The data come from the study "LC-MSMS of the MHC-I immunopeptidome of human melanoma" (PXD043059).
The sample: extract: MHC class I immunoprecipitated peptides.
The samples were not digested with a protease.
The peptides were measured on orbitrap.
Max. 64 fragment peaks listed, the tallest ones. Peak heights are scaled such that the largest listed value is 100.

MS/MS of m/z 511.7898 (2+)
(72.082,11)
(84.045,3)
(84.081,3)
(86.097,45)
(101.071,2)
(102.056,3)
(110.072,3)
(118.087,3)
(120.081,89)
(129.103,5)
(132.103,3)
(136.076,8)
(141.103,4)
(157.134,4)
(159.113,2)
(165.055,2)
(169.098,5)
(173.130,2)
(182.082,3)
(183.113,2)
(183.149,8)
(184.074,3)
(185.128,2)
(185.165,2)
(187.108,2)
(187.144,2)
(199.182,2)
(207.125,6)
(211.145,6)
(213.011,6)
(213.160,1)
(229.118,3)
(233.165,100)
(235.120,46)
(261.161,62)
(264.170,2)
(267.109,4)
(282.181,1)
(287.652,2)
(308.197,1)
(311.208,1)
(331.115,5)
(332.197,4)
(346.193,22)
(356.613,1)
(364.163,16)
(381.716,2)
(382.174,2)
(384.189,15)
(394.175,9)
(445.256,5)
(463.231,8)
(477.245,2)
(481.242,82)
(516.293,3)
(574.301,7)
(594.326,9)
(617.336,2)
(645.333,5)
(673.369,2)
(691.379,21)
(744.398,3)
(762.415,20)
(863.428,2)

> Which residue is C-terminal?
V, valine.

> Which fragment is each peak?
118.087 → y1 +V
384.189 → y3 +HE
481.242 → y4 +P
594.326 → y5 +L
691.379 → y6 +P
346.193 → y6^2
762.415 → y7 +A
381.716 → y7^2
261.161 → b2 +FL
332.197 → b3 +A
229.118 → y2-18
463.231 → y4-18
673.369 → y6-18
233.165 → a2
141.103 → int. AP-28
157.134 → int. LA-28
169.098 → int. AP
183.149 → int. PL-28
185.128 → int. LA
207.125 → int. PH-28
211.145 → int. PL
235.120 → int. PH
267.109 → int. HE
282.181 → int. LAP
308.197 → int. PLP
364.163 → int. PHE
445.256 → int. PLPH
477.245 → int. LPHE
574.301 → int. PLPHE
72.082 → immonium V
84.045 → immonium E-18
86.097 → immonium L/I
102.056 → immonium E
110.072 → immonium H
120.081 → immonium F

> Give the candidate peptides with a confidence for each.
FLAPLPHEV (firm)

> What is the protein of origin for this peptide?
SH3 and PX domain-containing protein 2B (SH3PXD2B, A1X283), residues 436 to 444.

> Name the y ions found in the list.
y1, y3, y4, y5, y6 and y7.

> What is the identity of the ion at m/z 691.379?
The peak at m/z 691.379 is the ion y6, which here means the last 6 residues (PLPHEV), charge 1+.

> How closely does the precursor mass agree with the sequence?
Taking 511.7871 as the calculated m/z, the error equals +5.3 ppm.